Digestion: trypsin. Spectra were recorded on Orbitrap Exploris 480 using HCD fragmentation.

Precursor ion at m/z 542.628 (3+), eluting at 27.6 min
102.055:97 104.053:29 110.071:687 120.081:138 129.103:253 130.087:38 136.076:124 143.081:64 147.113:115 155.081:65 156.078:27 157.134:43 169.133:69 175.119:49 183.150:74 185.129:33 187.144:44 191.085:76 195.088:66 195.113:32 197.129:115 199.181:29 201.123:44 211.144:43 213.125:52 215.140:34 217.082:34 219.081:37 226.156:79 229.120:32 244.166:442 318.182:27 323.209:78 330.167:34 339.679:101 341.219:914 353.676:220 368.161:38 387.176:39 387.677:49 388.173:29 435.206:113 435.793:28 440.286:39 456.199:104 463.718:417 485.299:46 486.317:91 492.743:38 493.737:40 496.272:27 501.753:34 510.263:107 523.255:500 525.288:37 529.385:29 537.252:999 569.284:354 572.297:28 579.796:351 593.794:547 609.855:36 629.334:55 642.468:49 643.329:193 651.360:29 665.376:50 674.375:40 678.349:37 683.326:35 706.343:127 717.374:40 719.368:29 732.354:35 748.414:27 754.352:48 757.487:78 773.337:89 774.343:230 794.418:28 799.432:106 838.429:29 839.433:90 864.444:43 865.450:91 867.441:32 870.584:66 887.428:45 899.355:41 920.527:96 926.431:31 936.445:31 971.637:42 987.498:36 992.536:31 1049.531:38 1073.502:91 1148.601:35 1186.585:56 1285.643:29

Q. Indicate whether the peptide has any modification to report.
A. Modifications to report: none.

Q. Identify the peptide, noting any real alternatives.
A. HGFNIHYGFIVPPK (confidence 0.99)

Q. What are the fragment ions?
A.
110.071	immonium H
120.081	immonium F
129.103	y_1-H2O
130.087	y_1-NH3
136.076	immonium Y
147.113	y_1
169.133	VP-CO internal
195.088	b_2
195.113	PP internal
197.129	VP internal
226.156	y_2-H2O
244.166	y_2
318.182	GFI internal
323.209	y_3-H2O
341.219	y_3
353.676	b_6++
368.161	YGF internal
435.206	b_7++
440.286	y_4
456.199	b_4
463.718	b_8++
537.252	b_9++
569.284	b_5
593.794	b_10++
643.329	b_11++
678.349	a_6
706.343	b_6
920.527	y_8
926.431	b_8
1073.502	b_9
1186.585	b_10
1285.643	b_11